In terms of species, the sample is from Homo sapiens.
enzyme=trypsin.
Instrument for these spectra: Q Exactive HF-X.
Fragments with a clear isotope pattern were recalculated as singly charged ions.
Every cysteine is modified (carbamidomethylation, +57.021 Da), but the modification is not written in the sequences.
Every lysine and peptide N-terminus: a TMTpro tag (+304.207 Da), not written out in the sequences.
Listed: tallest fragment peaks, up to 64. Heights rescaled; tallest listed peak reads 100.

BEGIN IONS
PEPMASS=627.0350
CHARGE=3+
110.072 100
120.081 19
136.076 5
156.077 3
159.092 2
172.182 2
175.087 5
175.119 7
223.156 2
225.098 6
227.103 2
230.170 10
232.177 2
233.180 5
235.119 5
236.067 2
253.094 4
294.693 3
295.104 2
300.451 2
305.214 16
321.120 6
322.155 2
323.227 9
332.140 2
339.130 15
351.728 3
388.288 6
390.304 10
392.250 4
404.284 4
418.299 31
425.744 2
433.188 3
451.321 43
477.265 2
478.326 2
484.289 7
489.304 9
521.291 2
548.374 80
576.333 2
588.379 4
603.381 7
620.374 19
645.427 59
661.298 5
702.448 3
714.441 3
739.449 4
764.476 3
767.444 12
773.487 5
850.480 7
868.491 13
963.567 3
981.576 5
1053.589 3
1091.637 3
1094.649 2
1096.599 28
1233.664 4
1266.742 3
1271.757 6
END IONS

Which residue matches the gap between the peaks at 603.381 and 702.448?
gap=99.067; residue=valine (V); residue mass=99.068

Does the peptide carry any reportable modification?
No, none.

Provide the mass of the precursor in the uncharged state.
Neutral mass: 1878.083 Da; formula: (m/z − 1.00728) × 3.

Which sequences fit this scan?
GLQVALEEFHK (90%); or LGQVALEEFHK (5%)

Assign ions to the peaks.
immonium H at 110.07, y_1 at 451.32, immonium F at 120.08, intact tag at 305.21, b_3 at 603.38, b_5 at 773.49, y_2 at 588.38, y_2 2+ at 294.69, b_4 at 702.45

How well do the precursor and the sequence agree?
Computed m/z 627.0360, giving -1.5 ppm error.

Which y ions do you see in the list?
y1 and y2.

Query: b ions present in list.
b3, b4 and b5.